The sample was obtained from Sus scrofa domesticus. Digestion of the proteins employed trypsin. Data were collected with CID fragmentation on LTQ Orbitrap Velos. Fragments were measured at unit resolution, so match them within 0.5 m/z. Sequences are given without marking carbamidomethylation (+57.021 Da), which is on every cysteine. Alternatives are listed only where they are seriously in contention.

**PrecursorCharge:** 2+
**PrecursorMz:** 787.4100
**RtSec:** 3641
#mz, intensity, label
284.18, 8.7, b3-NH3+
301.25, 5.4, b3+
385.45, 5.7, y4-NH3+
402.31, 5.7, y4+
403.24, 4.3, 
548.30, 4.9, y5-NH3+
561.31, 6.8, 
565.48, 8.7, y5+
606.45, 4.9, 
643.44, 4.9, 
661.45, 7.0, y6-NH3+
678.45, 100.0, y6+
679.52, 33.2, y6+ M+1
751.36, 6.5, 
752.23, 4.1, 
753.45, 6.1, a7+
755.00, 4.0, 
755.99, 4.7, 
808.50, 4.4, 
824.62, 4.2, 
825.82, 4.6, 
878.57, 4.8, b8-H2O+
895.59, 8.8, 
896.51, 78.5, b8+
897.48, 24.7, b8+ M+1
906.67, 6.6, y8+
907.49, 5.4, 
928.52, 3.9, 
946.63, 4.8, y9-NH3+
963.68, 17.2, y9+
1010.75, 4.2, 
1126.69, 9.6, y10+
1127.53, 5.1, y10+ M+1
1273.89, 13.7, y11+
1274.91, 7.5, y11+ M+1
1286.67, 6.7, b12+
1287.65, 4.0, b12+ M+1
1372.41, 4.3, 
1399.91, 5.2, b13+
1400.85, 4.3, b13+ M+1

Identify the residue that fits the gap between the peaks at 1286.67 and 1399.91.
The distance between the peaks is 113.24, which fits the residue mass of leucine or isoleucine (L/I), 113.08.

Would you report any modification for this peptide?
Modifications to report: none.

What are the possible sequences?
SGRFYGLDLYGGLR 99%

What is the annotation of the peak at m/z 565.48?
The ion y5+ gives the peak at m/z 565.48; it corresponds to the last 5 residues (YGGLR), charge 1+.